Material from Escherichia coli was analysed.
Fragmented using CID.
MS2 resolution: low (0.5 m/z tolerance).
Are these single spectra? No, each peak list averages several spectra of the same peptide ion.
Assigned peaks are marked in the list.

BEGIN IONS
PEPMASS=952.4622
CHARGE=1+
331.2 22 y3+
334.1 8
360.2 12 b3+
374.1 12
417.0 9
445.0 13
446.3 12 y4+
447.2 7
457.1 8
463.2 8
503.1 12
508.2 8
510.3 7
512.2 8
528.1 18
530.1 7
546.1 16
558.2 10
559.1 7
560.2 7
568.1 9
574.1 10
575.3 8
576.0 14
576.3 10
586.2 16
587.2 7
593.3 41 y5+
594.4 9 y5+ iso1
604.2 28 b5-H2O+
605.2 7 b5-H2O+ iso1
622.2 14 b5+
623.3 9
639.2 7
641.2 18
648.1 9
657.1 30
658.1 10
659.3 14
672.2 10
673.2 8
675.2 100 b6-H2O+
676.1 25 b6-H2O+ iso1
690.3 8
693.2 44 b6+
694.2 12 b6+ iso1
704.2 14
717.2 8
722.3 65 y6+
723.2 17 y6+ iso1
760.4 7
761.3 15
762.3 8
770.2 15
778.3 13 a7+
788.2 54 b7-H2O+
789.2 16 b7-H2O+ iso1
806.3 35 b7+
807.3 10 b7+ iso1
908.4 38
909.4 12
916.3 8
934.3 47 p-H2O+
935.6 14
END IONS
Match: TEEFDAIK
Conf.: near certain
Alternatives: n/a
PTMs: none
Calculated mass: 951.4549 Da
Explained intensity: 54%
Backbone bonds with an ion: 6 of 7
Taxon: Escherichia coli
Order not fixed by the main ion series: T1-E2